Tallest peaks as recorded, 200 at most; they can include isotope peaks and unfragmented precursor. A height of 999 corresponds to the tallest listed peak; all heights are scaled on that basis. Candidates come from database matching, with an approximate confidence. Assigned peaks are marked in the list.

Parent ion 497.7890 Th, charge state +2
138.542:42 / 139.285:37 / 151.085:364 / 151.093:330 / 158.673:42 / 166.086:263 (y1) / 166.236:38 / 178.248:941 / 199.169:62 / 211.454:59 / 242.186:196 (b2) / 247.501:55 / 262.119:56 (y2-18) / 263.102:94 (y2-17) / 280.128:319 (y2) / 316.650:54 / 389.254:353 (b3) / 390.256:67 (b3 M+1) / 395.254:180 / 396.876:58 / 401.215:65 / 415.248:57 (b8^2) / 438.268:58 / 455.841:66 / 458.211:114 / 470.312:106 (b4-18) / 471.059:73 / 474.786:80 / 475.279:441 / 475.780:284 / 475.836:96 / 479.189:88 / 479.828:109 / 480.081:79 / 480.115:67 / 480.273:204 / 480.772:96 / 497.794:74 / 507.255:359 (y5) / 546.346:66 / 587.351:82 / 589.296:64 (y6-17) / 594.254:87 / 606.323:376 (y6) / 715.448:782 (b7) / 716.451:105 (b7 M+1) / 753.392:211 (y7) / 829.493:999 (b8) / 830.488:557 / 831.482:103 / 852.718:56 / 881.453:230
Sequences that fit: {"KLFVGGLNF": "99%"}
Modified residues: none
Formula: C49H75N11O11
Precursor error: -1.3 ppm
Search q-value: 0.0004
Protein's organism: Homo sapiens
Neutral mass: 993.563 Da

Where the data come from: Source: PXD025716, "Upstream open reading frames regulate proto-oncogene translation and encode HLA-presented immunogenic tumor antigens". This sample is of Homo sapiens origin. Conditions of this sample: material: CD34-enriched hematopoietic progenitor cells from mobilized blood; clinical group: benign (no hematological malignancy); extract: HLA class I peptides (W6/32 immunoaffinity); method: nano-LC-MS/MS, Orbitrap Fusion Lumos, CID, positive. The experiment did not involve protease digestion of the sample. Spectra were acquired by CID fragmentation.